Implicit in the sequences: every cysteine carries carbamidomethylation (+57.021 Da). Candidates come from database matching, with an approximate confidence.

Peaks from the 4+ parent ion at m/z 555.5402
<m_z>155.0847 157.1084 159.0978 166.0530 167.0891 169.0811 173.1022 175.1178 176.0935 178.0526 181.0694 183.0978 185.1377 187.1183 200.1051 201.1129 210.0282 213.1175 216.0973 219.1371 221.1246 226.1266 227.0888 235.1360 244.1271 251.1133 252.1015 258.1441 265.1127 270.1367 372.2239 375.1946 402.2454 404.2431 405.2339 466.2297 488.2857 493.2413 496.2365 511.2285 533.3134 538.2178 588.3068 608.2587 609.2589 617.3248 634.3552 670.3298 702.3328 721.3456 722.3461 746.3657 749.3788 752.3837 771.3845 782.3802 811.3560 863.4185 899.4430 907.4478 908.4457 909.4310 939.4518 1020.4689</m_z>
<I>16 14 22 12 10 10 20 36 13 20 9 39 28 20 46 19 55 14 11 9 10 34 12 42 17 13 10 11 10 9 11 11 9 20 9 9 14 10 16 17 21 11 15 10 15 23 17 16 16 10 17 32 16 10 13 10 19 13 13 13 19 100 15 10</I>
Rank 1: QDGPLPKPHSVSLNDTETRK
Estimated confidence: fairly confident
Not ruled out: none in contention
Monoisotopic mass: 2218.1342 Da; Explained intensity: 13%; Bonds covered: 5 of 19; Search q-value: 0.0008; Source protein: Vesicle-associated membrane protein-associated protein A (Vapa, Q9WV55); Location: 155-174; Protein's organism: Mus musculus; Stretches of unproven order: Q1-L13, T18-K20
Matched peaks:
216.0973	a2
375.1946	y6^2+
493.2413	b5-18
533.3134	y4
617.3248	y5-17
634.3552	y5
749.3788	y6
863.4185	y7
899.4430	b17-18^2+
908.4457	b17^2+

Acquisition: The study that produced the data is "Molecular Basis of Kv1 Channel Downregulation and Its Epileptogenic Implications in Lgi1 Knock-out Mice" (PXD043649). Derived from Mus musculus. The sample: extract: anti-Kv1.2 immunoprecipitate (CHAPS-solubilised). Protease for the digest: trypsin. Acquisition instrument: Q Exactive.